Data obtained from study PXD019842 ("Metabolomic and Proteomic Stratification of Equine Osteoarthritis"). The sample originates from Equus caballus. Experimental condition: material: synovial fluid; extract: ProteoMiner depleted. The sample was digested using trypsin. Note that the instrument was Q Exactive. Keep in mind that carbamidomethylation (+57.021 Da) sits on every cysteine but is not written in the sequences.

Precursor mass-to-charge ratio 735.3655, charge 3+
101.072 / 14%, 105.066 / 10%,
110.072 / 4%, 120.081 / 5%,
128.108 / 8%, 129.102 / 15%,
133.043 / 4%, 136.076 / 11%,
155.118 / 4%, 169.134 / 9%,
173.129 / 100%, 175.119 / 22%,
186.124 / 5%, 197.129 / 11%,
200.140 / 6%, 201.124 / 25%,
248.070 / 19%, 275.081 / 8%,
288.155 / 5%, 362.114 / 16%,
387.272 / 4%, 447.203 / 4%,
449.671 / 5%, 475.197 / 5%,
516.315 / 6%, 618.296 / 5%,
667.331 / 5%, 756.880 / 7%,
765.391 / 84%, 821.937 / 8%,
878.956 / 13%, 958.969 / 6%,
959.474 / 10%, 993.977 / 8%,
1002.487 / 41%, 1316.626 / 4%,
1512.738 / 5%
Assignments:
  173.129 a2
  765.391 y13^2
  1002.487 y17^2
  201.124 b2
  175.119 y1
  248.070 internal SC
  362.114 internal SCN
  878.956 y15^2
  197.129 internal PV
  959.474 y16^2 isotope
  169.134 internal PV-CO
  993.977 y17-NH3^2
  821.937 y14^2
  275.081 internal CN
  756.880 y13-NH3^2
  958.969 y16^2
  516.315 y4
  1512.738 y13-NH3
  667.331 y11^2
  288.155 b3
  475.197 internal SCNI
  387.272 y3
  133.043 imm C(cam)
  1316.626 y11-NH3
Best hit: TVSCNIPVVSGRECEEVIR (confident)
Mods: only the fixed ones
Molecular formula: C90H154N28O32S2
Calculated monoisotopic mass: 2203.0725 Da
Precursor error: +1.0 ppm
Matched intensity: 82%
Backbone bonds with an ion: 9 of 18
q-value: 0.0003
Protein match: Fibrinogen beta chain (FGB, F6PH38)
Protein positions: 232-250
Protein's organism: Equus caballus
Neutral mass: 2203.075 Da
Cleavage: one end was not made by the enzyme
Order not shown by the fragments: T1-V2, P7-V8, V9-E15, V17-I18